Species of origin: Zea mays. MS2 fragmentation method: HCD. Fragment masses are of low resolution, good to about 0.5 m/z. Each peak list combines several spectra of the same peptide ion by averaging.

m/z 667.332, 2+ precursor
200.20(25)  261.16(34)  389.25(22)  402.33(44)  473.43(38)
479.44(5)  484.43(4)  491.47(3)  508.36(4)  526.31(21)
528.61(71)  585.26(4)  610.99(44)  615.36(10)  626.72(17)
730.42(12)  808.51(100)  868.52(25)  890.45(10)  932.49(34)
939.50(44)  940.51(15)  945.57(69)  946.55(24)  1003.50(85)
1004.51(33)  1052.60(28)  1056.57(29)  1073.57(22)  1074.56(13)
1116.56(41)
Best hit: LM[+15.9949]QHGFSDAIAK (confident)
Modified residues: oxidation on M2
Taxon: Zea mays
Peak identities: y_4 = 402.33 | y_8 = 808.51 | y_9 = 945.57 | y_9^2+ = 473.43 | y_10 = 1073.57 | y_11^2+ = 610.99 | b_2 = 261.16 | b_3 = 389.25 | b_4 = 526.31 | b_6 = 730.42 | b_8 = 932.49 | b_9 = 1003.50 | b_10 = 1116.56 | y_2-18 = 200.20 | y_10-17 = 1056.57 | b_4-18 = 508.36 | b_11-18^2+ = 585.26 | y_9 M+1 = 946.55 | b_9 M+1 = 1004.51 | y_10 M+1 = 1074.56